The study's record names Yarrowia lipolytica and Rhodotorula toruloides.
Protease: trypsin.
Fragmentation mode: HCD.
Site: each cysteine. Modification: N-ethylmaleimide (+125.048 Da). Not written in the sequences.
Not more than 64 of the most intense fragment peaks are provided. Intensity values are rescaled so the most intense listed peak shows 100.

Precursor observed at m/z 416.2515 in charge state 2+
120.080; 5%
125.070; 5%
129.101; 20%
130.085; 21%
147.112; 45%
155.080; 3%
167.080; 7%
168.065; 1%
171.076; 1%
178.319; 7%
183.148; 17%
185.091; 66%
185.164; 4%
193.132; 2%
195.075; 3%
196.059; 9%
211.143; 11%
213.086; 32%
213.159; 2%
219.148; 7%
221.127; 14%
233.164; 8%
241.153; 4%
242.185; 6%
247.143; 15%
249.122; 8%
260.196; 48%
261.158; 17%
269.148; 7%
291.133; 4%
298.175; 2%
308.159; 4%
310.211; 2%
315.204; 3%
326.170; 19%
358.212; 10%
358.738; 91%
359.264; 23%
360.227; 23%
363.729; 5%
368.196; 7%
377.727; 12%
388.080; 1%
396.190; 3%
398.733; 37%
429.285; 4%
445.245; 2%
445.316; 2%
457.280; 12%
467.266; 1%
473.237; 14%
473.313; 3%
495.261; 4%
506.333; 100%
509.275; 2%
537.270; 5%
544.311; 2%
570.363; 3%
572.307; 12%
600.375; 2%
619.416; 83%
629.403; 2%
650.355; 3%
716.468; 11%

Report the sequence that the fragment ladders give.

Precursor: m/z 416.2515; charge: 2+; neutral mass: 830.488 Da.

y fragments, read from the C-terminus, starting with one water and one proton (19.018):
y1 147.112: +128.094 = K
y2 260.196: +113.084 = L/I
y3 359.264: +99.068 = V
y4 506.333: +147.069 = F
y5 619.416: +113.083 = L/I
y6 716.468: +97.052 = P
Whole peptide (MH+) minus the last y ion: 115.03 = D

b series, N-terminal end first, starting from the mass of a proton (1.007):
b2 213.086: +212.079 = a mass that would fit D + P
b3 326.170: +113.084 = L/I
b4 473.237: +147.067 = F
b5 572.307: +99.070 = V
Last b -> MH+ - H2O (whole peptide): 241.18 = a mass that would fit K + L/I

Answer: the peptide is DPLFVIK, with calculated mass 830.490 Da. The mass differences alone cannot distinguish L from I.

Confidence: secure, 99%
Interpreted peaks: 120.080 -> F immonium, 129.101 -> y1-18, 130.085 -> y1-17, 147.112 -> y1, 183.148 -> PL-28 internal, 185.091 -> a2, 185.164 -> VI-28 internal, 195.075 -> b2-18, 211.143 -> PL internal, 213.086 -> b2, 213.159 -> VI internal, 219.148 -> FV-28 internal, 233.164 -> LF-28 internal, 242.185 -> y2-18, 247.143 -> FV internal, 260.196 -> y2, 261.158 -> LF internal, 298.175 -> a3, 308.159 -> b3-18, 310.211 -> y5^2, 326.170 -> b3, 358.212 -> PLF internal, 358.738 -> y6^2, 359.264 -> y3, 360.227 -> LFV internal, 445.245 -> a4, 457.280 -> PLFV internal, 473.237 -> b4, 473.313 -> LFVI internal, 506.333 -> y4, 544.311 -> a5, 570.363 -> PLFVI internal, 572.307 -> b5, 619.416 -> y5, 716.468 -> y6